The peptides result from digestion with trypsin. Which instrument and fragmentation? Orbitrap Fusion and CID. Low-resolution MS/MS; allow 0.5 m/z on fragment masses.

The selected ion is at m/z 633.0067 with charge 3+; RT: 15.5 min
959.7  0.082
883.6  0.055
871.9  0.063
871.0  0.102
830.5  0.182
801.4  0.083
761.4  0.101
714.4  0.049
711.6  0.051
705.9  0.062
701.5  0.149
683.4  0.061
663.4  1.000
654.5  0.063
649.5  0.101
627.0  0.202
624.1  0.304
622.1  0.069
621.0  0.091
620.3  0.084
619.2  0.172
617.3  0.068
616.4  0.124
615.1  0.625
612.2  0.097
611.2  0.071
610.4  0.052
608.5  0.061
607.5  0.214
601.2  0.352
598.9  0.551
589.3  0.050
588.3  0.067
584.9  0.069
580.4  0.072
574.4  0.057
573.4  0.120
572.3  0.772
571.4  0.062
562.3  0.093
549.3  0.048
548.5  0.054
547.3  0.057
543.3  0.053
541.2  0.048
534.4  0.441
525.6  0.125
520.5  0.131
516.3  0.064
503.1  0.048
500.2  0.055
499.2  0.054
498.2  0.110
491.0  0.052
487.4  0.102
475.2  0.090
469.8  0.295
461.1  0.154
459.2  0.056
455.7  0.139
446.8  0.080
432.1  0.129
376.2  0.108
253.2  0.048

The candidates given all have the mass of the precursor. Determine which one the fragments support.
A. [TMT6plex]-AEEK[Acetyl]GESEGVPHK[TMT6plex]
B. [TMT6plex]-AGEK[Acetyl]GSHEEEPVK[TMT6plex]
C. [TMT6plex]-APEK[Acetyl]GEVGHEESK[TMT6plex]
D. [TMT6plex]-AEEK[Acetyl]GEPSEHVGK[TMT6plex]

[TMT6plex]-AGEK[Acetyl]GSHEEEPVK[TMT6plex], labeled B. b and y ions matched: 4 for A, 18 for B, 7 for C and 5 for D.

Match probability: 0.99
Marked peaks: b10²⁺ (663.4), y3 (572.3), b9²⁺ (598.9), b8²⁺ (534.4), b7²⁺ (469.8), precursor-H2O³⁺ (627.0), y5 (830.5), y4 (701.5), y3 13C (573.4), y1 (376.2), b3 (487.4), b12²⁺ or y11-H2O²⁺ (761.4), y9²⁺ (621.0), b11³⁺ or y2 (475.2), b6 (801.4), y6 (959.7), y10²⁺ (705.9), y4-H2O (683.4), b5 (714.4)